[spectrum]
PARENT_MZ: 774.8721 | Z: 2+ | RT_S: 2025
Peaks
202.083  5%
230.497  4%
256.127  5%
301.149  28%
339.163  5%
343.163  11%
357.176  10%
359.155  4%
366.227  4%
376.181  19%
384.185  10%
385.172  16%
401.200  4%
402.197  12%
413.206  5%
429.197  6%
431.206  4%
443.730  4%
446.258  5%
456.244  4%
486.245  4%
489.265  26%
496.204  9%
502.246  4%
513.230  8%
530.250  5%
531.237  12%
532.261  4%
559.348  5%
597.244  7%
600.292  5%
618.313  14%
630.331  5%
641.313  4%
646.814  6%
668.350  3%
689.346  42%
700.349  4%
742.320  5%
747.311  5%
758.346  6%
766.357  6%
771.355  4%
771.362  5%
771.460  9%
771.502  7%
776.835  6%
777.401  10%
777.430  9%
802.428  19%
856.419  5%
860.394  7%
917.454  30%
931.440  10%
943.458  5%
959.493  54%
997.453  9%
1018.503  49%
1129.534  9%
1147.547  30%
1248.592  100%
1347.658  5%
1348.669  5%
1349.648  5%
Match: SNVTETDIAEINDK
Estimated probability: 99%
Not ruled out: -
PTMs: none
Elemental formula: C63H105N17O28
Matched intensity: 67%
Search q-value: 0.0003
Precursor neutral mass: 1547.730 Da
Residues the ladder does not order: S1-N2, N12-K14
Peak identities: 1248.592 = y11; 1018.503 = y9; 689.346 = y6; 1147.547 = y10; 917.454 = y8; 301.149 = b3; 489.265 = y4; 376.181 = y3; 802.428 = y7; 385.172 = b4-17; 618.313 = y5; 402.197 = b4; 531.237 = b5; 384.185 = b4-18; 357.176 = internal EIN; 931.440 = b9; 1129.534 = y10-18; 513.230 = b5-18; 860.394 = b8; 429.197 = internal DIAE; 766.357 = prec-17^2; 1348.669 = y12 13C; 202.083 = b2; 600.292 = y5-18; 747.311 = b7; 339.163 = internal EIN-18; 1347.658 = y12; 359.155 = y3-17; 401.200 = internal TDIA

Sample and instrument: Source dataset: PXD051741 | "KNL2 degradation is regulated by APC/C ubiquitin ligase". The analysed material came from Arabidopsis thaliana. Conditions of this sample: extract: IgG bead affinity purification, in-gel tryptic digest. The proteins had been digested by trypsin. Acquisition instrument: maXis.